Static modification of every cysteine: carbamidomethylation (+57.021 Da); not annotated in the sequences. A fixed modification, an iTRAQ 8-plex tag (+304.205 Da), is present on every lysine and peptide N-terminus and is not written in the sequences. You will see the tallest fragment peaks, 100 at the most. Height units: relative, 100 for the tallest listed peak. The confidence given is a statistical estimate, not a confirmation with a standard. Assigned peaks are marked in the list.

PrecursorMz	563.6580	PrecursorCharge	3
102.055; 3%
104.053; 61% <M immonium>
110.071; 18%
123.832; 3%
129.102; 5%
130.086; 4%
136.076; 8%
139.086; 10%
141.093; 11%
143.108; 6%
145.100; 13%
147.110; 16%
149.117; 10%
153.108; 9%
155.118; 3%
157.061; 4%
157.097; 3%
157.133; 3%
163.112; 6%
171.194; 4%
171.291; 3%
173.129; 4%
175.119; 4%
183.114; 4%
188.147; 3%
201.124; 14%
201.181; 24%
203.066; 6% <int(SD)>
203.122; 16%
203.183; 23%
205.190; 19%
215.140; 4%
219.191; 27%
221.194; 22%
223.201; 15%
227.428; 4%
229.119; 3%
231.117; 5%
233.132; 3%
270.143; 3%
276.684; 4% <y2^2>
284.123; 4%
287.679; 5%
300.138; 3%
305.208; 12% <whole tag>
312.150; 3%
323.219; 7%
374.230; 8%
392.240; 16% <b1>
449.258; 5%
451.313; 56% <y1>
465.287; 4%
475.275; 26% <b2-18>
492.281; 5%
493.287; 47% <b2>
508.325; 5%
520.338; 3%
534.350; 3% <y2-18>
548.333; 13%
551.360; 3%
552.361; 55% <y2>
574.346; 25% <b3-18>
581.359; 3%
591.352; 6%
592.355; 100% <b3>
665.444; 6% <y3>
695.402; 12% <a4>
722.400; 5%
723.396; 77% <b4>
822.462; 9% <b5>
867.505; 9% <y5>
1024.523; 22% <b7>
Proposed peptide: STVMVSDITK, probability 0.99
Molecular formula: C59[13C]14H129N17[15N]2O23S | Monoisotopic mass: 1687.9640 Da | Explained intensity: 56% | From protein: E3 ubiquitin-protein ligase RNF213 (RNF213, A0A452EYY6) | Location: 3280-3289 | Measured neutral mass: 1687.952 Da | Residues whose order the peaks leave open: S6-D7

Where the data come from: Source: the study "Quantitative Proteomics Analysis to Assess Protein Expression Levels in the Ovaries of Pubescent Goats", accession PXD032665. organism=Capra hircus. Sample conditions: strain: Anhui white goat; material: ovary; itraq mix: prepubertal and pubertal ovaries. Digestion of the proteins employed trypsin. Instrument used: Q Exactive HF.